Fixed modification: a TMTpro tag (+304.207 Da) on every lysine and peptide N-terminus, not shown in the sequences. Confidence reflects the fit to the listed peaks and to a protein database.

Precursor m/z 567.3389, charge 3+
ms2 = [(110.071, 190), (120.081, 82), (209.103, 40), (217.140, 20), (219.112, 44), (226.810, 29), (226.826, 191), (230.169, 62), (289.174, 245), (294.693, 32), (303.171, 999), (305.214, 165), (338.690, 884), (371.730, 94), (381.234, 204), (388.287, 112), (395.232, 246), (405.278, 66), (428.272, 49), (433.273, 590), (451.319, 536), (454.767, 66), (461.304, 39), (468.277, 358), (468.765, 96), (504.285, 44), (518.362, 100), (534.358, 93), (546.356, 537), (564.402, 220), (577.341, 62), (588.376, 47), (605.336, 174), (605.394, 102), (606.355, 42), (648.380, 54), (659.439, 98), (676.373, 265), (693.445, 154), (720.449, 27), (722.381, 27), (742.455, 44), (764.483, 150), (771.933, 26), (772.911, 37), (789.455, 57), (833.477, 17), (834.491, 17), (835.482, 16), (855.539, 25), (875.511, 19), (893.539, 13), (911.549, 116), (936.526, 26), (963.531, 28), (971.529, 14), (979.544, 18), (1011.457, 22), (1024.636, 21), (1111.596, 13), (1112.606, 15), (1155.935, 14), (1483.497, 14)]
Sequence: YHAIFAEIK
Posterior probability: 99%
PTMs: only the fixed ones
Chemical formula: C69[13C]14H128N14[15N]4O19
Monoisotopic mass: 1698.9954 Da
Error: -0.3 ppm
Backbone bonds with an ion: 8 of 8
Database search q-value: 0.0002
Source protein: DNA repair protein RecN (recN, Q6MII4)
Location: 177-185
Peaks accounted for: H immonium (110.071), F immonium (120.081), HA internal (209.103), FA internal (219.112), b2²⁺ (303.171), cleaved tag (305.214), b3²⁺ (338.690), b4²⁺ (395.232), y1 (451.319), b1 (468.277), b5²⁺ (468.765), b6²⁺ (504.285), y2 (564.402), a2 (577.341), b2 (605.336), a3 (648.380), b3 (676.373), y3 (693.445), y4 (764.483), b4 (789.455), y5-H2O (893.539), y5 (911.549), b5 (936.526), y6 (1024.636)

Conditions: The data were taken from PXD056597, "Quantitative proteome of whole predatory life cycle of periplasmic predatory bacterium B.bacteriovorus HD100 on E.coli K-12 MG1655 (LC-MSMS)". The sample was taken from Bdellovibrio bacteriovorus HD100. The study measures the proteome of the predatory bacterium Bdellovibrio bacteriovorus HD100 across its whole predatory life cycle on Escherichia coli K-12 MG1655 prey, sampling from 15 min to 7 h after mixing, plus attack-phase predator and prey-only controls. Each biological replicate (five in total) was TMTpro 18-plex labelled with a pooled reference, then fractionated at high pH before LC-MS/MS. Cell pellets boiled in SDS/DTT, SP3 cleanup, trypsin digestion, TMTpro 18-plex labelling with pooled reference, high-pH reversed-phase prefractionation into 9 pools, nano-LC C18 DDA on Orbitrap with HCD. Sample conditions: strain: HD100 and K-12 MG1655; material: cell pellet; genotype: wild type; medium: Ca/HEPES buffer. The digestion used trypsin. The instrument in this experiment was Orbitrap Fusion Lumos.